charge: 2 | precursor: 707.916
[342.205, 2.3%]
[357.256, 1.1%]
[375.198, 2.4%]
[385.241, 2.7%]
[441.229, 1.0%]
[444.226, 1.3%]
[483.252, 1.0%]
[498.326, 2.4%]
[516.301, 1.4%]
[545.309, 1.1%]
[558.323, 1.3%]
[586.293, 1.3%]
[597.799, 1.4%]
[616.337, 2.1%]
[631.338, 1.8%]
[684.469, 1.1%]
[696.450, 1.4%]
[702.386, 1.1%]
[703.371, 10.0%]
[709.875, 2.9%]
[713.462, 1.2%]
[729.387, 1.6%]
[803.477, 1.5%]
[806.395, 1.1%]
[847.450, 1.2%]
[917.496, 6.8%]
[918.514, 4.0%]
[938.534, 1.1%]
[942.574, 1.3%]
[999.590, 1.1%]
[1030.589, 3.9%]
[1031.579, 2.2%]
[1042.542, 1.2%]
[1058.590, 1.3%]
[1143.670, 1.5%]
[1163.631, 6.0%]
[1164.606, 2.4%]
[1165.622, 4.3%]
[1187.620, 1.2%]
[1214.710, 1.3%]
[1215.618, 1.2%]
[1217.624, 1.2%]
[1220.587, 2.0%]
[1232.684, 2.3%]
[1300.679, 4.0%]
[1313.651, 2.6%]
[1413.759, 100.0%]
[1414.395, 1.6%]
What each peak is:
375.198	y3
545.309	y5
616.337	y6
703.371	y7
917.496	y8
1030.589	y9
1143.670	y10
1214.710	y11
385.241	b4
498.326	b5
Peptide: TVALIK[hydroxyisobutyryl]SAAVAER
ID confidence: good
Other contenders: none
Mods: hydroxyisobutyrylation on K6
Calculated monoisotopic mass: 1413.8191 Da
Matched intensity: 17%
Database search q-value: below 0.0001
Protein match: E3 ubiquitin-protein ligase TRIM47 (Trim47, Q8C0E3)
Location: 256-268

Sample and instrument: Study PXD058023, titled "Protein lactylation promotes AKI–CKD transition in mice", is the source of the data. This sample is of Mus musculus origin. Recorded for this sample: material: kidney. Peptides were produced with trypsin as the protease. Acquisition instrument: timsTOF Pro. Note that fragments of known charge are reported as if singly charged.